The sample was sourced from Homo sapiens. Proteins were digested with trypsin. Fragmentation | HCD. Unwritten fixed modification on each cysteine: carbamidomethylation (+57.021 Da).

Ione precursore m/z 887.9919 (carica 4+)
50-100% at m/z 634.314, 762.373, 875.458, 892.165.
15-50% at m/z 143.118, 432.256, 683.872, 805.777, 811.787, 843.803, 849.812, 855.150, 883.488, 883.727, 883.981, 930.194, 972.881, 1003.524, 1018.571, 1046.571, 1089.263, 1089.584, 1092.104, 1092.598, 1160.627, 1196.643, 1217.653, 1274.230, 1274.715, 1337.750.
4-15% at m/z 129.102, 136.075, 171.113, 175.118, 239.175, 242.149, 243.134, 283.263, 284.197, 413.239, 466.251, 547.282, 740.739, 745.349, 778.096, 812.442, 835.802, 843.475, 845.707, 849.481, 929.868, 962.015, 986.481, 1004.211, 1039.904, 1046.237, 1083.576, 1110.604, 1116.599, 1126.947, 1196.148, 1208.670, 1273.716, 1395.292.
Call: GLLEKDFQKVAHFIHRGIELTLQIQSDTGVR [confident, 99%]
Modified residues: none
Precursor error: +3.4 ppm
Bond coverage: 19 of 30
From protein: Serine hydroxymethyltransferase, cytosolic (SHMT1, P34896)
Position in protein: 412-442
Species: Homo sapiens
Residues whose order the peaks leave open: G1-L2, K5-Q8, K9-V10, H15-L20, T28-G29
Fragment ions:
m/z 143.118: a2
m/z 171.113: b2
m/z 175.118: y1
m/z 242.149: int LQ
m/z 243.134: int LE
m/z 284.197: b3
m/z 413.239: b4
m/z 432.256: y4
m/z 466.251: b8^2
m/z 547.282: y5
m/z 634.314: y6
m/z 683.872: b12^2
m/z 745.349: y7-17
m/z 762.373: y7
m/z 778.096: b20^3
m/z 811.787: b21^3
m/z 849.481: b22^3
m/z 849.812: b22^3 M+1
m/z 875.458: y8
m/z 883.488: p-18^4
m/z 883.727: p-17^4
m/z 883.981: p-17^4 M+1
m/z 892.165: b23^3
m/z 929.868: b24^3
m/z 962.015: y17^2
m/z 986.481: y9-17
m/z 1003.524: y9
m/z 1018.571: y18^2
m/z 1039.904: b27^3
m/z 1046.237: y27^3
m/z 1046.571: y27^3 M+1
m/z 1083.576: y19-17^2
m/z 1089.263: y28^3
m/z 1092.104: y19^2
m/z 1092.598: b29^3
m/z 1116.599: y10
m/z 1126.947: y29^3
m/z 1160.627: y20^2
m/z 1196.148: y21^2
m/z 1196.643: y21^2 M+1
m/z 1208.670: b21-17^2
m/z 1217.653: y11
m/z 1273.716: b22^2
m/z 1337.750: b23^2